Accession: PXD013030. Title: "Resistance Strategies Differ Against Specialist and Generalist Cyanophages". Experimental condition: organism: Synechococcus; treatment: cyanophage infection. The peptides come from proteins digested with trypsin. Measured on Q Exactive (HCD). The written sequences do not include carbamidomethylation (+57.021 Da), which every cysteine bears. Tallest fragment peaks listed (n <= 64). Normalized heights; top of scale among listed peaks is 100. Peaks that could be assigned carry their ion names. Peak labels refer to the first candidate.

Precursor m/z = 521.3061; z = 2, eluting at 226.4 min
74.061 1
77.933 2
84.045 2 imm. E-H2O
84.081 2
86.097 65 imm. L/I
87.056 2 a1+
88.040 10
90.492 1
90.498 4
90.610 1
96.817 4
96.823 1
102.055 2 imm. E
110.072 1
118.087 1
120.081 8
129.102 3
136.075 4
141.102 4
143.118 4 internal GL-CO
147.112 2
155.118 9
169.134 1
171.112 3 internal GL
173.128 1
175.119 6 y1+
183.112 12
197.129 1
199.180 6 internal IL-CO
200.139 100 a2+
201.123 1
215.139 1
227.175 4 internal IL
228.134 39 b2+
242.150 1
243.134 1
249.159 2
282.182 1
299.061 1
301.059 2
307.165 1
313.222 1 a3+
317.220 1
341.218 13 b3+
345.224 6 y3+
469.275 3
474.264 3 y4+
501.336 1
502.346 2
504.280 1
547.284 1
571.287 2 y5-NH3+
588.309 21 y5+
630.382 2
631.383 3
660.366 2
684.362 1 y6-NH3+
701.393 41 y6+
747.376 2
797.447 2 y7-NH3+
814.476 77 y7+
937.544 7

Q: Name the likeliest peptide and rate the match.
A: NILLNEGLR
Estimated confidence: 99%